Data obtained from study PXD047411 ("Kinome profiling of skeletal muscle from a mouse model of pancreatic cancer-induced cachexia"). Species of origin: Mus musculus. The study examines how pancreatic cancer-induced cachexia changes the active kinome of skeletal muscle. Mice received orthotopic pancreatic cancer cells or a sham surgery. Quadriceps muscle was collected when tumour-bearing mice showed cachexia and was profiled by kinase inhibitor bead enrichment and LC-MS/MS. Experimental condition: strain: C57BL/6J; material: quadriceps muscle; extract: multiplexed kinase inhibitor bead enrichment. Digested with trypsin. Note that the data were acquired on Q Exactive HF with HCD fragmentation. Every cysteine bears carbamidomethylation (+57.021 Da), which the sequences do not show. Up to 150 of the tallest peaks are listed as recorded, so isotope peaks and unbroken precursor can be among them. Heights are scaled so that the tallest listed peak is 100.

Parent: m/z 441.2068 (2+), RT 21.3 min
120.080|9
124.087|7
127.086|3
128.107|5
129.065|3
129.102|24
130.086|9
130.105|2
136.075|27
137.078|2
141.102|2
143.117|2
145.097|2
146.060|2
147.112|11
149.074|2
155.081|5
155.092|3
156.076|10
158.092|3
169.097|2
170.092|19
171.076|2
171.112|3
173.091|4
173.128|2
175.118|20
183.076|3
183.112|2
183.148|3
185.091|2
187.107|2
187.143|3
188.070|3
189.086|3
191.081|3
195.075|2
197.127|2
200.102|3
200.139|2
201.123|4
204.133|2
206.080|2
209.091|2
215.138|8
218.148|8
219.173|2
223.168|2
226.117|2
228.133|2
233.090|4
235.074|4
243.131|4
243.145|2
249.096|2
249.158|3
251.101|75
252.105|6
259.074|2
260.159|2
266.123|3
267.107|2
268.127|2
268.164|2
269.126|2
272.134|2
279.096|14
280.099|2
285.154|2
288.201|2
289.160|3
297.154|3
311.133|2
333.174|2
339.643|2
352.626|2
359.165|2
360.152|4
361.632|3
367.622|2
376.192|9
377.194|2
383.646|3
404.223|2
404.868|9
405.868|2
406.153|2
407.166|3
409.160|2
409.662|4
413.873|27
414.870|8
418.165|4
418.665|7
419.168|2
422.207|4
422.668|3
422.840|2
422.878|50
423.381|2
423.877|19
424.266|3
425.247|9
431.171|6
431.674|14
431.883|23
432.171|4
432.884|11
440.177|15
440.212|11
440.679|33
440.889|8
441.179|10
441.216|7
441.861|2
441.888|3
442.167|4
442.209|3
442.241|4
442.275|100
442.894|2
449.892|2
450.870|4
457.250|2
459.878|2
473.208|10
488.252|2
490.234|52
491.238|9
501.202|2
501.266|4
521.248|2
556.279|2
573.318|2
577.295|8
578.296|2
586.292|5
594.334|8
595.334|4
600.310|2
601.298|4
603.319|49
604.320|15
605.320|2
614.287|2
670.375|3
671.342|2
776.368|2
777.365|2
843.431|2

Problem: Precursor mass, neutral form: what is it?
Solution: The value is 880.399 Da, the product of (m/z − 1.00728) and 2.

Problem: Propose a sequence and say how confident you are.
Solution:
1) DYINSNR (high)

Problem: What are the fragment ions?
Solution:
a(2): 251.10
y(4): 490.23
y(5): 603.32
Y immonium: 136.08
y(1): 175.12
y(5) iso1: 604.32
b(2): 279.10
y(4)-NH3: 473.21
y(4) iso1: 491.24
y(3): 376.19
a(2) iso1: 252.11
y(5)-NH3: 586.29
y(1)-NH3: 158.09
y(2): 289.16
y(3) iso1: 377.19
y(2)-NH3: 272.13
Y immonium iso1: 137.08
b(2) iso1: 280.10
y(3)-NH3: 359.17
y(5) iso2: 605.32

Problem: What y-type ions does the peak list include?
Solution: y1, y2, y3, y4 and y5.

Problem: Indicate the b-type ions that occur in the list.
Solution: b2.

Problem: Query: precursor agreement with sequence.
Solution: The calculated m/z comes out at 441.2092, for an error of -5.5 ppm.